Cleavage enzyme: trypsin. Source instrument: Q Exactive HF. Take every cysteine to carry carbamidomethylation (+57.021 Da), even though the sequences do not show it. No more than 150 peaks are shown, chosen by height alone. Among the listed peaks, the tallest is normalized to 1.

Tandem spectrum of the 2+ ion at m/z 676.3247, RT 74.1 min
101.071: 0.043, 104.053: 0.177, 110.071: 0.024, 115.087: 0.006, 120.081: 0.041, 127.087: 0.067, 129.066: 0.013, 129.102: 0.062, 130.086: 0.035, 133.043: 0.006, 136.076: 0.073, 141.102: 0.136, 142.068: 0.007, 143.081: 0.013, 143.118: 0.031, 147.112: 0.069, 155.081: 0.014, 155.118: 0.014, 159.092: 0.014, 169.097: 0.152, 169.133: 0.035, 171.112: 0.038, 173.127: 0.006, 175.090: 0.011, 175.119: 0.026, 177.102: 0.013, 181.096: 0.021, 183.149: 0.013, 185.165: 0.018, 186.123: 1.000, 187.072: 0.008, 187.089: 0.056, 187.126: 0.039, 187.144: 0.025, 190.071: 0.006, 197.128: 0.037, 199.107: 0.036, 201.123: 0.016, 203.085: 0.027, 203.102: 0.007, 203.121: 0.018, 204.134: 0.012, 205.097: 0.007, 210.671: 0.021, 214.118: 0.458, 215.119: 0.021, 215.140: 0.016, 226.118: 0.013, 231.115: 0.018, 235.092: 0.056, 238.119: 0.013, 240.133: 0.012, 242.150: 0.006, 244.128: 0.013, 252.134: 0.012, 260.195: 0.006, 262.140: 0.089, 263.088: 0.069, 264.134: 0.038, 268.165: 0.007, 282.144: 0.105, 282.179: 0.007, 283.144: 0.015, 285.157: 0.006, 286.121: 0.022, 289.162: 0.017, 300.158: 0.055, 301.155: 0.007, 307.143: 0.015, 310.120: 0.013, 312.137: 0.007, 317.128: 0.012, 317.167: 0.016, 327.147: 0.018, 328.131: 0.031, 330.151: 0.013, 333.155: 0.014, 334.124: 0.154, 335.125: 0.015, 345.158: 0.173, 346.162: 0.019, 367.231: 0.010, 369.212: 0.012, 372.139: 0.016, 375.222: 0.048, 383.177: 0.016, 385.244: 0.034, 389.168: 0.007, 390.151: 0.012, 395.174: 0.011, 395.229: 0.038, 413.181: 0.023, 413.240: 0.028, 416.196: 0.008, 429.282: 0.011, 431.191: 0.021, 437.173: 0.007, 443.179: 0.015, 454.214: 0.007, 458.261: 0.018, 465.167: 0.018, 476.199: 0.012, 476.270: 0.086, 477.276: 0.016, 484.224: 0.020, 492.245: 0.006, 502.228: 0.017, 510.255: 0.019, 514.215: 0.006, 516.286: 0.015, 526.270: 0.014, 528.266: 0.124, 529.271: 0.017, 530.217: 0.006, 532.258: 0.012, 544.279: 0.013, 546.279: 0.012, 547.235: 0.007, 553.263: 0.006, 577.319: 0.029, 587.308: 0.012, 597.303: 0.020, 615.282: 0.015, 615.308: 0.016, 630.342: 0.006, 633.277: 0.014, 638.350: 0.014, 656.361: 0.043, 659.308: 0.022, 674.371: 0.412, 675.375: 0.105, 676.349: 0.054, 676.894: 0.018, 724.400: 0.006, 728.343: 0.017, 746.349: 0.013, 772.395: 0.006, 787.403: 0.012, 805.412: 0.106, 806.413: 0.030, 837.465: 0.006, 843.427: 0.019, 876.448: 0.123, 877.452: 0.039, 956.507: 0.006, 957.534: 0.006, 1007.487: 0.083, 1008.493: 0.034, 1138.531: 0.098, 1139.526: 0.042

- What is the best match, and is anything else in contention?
  NVMMAMPTTIDK
Chance of being right: 0.99

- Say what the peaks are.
  a2 186.12, b2 214.12, y6 674.37, imm. M 104.05, b3 345.16, internal MMA 334.12, internal PTTID 528.27, y8 876.45, y7 805.41, y6 13C 675.38, y10 1138.53, y2 262.14, y4 476.27, y9 1007.49, y1 147.11, internal MM 263.09, y1-H2O 129.10, internal MM-CO 235.09, y3 375.22, y6-H2O 656.36, y10 13C 1139.53, a2 13C 187.13, y8 13C 877.45, internal PT-CO 171.11, internal TI-H2O 197.13, internal PT 199.11, y1-NH3 130.09, y9 13C 1008.49, b3-NH3 328.13, y7 13C 806.41, y5 577.32, internal PTTI 413.24, internal MA 203.09, internal TI-CO 187.14, b2 13C 215.12, internal PT-H2O 181.10, b3 13C 346.16, internal VM-CO 203.12, b3-H2O 327.15, y4-H2O 458.26, internal MMAM 465.17, internal VM 231.12, internal PTTID 13C 529.27, internal TI 215.14, y4 13C 477.28, a3 317.17, internal MMA 13C 335.13, y2-H2O 244.13, b4 476.20, y7-H2O 787.40, internal MA-CO 175.09, b5 547.24, internal TT 203.10

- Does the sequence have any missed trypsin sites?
  Count: 0.

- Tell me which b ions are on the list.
  b2, b3, b4 and b5.